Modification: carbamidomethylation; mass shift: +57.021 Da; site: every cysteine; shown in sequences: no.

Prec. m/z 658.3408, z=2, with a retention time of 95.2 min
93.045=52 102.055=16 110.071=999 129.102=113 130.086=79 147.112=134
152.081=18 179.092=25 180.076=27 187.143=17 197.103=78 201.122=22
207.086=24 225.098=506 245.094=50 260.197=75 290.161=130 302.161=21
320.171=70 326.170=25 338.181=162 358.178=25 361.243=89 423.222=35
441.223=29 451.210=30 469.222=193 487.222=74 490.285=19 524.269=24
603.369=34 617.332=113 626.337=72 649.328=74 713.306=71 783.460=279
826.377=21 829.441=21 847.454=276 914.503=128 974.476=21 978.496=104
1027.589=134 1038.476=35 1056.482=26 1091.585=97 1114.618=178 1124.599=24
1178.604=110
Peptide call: HSLMPM[+15.9949]LETLK
Chance of being right: 99%
Mods: oxidation on M6 | Elemental formula: C57H98N14O17S2 | Theoretical neutral mass: 1314.6676 Da | Share of listed intensity explained: 89%
Interpreted peaks: immonium H 110.07, b2 225.10, y7-CH4SO 783.46, y7 847.45, b4 469.22, y10-CH4SO 1114.62, b3 338.18, y9-CH4SO 1027.59, y1 147.11, y8-CH4SO 914.50, y1-H2O 129.10, y10 1178.60, y8 978.50, y9 1091.59, y3 361.24, y1-NH3 130.09, a2 197.10, y2 260.20, precursor-H2O 2+ 649.33, internal-PM[+15.9949]LE 487.22, precursor-CH4SO 2+ 626.34, b6 713.31, b3-H2O 320.17, internal-PM[+15.9949] 245.09, b9-H2O 1038.48, y5 603.37, b4-H2O 451.21, a4 441.22, b9 1056.48, internal-PM[+15.9949]L 358.18, b2-H2O 207.09, internal-SL 201.12, y7-H2O 829.44, y4 490.29, immonium E 102.06

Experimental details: Protease: trypsin. Measurements were performed with Q Exactive Plus as the instrument.